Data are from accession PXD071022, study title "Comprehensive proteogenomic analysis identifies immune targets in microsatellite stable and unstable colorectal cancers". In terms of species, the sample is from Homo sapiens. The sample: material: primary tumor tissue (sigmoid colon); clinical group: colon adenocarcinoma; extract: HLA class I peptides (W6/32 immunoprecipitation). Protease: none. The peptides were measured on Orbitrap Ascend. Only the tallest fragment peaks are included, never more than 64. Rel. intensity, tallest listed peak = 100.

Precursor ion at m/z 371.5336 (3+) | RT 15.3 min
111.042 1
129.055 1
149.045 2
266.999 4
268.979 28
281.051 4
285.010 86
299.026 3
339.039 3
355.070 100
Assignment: AEFKKGNRY
Probability: 60%
Not ruled out: n/a
Observed mass: 1111.579 Da
Explained peaks: nothing assigned